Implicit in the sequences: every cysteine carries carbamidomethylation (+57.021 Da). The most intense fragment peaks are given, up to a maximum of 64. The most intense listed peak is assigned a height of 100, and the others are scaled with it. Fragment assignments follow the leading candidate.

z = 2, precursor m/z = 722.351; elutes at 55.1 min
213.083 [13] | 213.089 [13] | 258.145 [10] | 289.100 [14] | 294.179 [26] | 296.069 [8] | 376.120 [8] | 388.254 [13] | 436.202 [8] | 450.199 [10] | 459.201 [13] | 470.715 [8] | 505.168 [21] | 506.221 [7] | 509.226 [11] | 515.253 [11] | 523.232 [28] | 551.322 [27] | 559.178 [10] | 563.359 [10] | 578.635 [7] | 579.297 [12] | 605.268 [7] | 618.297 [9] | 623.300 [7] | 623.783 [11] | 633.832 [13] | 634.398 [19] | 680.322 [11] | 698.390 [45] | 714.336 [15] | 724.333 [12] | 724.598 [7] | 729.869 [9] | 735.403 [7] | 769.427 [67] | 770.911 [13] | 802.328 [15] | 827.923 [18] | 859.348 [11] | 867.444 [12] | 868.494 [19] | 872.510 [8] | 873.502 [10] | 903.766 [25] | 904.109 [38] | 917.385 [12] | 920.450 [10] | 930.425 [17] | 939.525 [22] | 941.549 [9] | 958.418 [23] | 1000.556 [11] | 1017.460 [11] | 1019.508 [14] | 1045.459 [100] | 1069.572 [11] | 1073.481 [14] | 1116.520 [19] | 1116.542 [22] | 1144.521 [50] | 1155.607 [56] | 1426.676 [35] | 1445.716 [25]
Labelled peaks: 388.254 is y3, 551.322 is y4, 698.390 is y5, 769.427 is y6, 868.494 is y7, 939.525 is y8, 1155.607 is y10, 289.100 is b2, 505.168 is b4, 258.145 is y2-17, 633.832 is y11-17^2+, 559.178 is b5-17
Assignment: CQSEAVAFYLQK - 99%
Modified residues: only the fixed ones
Elemental formula: C64H98N16O20S
Share of listed intensity explained: 28%
Bond coverage: 7 of 11
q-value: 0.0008

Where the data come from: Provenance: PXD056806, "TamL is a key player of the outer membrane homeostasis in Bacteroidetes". organism=Flavobacterium johnsoniae. Sample details: medium: CYE medium. Cleaved with trypsin. These spectra were measured on timsTOF Pro.